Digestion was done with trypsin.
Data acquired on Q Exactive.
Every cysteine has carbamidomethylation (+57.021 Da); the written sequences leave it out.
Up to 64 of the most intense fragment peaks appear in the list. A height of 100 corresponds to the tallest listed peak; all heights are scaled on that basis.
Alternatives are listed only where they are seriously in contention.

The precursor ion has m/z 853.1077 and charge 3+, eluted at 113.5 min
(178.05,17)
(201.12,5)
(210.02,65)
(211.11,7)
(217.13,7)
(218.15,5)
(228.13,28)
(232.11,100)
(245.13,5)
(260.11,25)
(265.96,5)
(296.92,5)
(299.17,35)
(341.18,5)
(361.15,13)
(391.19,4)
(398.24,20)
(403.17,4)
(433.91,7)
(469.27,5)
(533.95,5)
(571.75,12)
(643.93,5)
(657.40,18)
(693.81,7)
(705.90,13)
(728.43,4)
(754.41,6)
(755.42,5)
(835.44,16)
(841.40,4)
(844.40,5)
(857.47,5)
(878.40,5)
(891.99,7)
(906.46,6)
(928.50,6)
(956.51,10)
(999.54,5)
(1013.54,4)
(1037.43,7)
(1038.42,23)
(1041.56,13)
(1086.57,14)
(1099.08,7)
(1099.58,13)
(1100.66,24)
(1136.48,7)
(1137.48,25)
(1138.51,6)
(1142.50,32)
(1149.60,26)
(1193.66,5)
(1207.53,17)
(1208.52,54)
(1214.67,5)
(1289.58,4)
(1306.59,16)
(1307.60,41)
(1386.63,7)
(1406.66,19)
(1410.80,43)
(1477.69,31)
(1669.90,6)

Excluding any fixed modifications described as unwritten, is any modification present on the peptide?
Negative.

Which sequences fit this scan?
CVTDGLEICVPVKSAAEAPTAAVAK (confident)

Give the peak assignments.
y2 +AK 218.15
y7 657.40
y8 +A 728.43
y9 +E 857.47
y10 +A 928.50
y11 +A 999.54
y12 +S 1086.57
y13 +K 1214.67
y15 +PV 1410.80
y15 2+ 705.90
y16 2+ +V 755.42
y17 +C 1669.90
y17 2+ 835.44
y18 2+ +I 891.99
y19 2+ +E 956.51
y21 2+ +GL 1041.56
y22 2+ +D 1099.08
y23 2+ +T 1149.60
b2 +CV 260.11
b3 +T 361.15
y2-NH3 201.12
a2 232.11
int(APTA) 341.18
y22 2+ 13C 1099.58

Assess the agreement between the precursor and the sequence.
m/z (calc) = 853.1049; error = +3.3 ppm.

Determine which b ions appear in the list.
b2 and b3.